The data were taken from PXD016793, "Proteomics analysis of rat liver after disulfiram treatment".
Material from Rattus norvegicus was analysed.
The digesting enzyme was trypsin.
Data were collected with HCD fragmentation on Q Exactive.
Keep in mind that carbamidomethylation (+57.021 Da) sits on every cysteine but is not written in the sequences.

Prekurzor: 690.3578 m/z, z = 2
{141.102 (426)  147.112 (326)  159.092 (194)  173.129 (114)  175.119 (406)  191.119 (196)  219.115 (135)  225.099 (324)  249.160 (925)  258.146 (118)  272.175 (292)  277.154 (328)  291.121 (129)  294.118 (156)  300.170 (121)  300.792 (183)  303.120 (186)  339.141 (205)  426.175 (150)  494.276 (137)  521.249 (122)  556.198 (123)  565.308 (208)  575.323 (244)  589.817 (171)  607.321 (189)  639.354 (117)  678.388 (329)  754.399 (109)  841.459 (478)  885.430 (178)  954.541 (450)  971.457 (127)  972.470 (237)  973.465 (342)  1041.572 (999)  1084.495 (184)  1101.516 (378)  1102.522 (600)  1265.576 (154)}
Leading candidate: NSHSLYLAGVYR
Confidence in the match: 99%
Alternatives: none found
PTMs: none; Monoisotopic mass: 1378.6993 Da; Intensity explained: 34%; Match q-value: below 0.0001; Organism: Rattus norvegicus
Labelled peaks: 175.119 -> y1, 339.141 -> b3, 426.175 -> b4, 494.276 -> y4, 521.249 -> b5-H2O, 565.308 -> y5, 589.817 -> y10²⁺, 678.388 -> y6, 841.459 -> y7, 954.541 -> y8, 1041.572 -> y9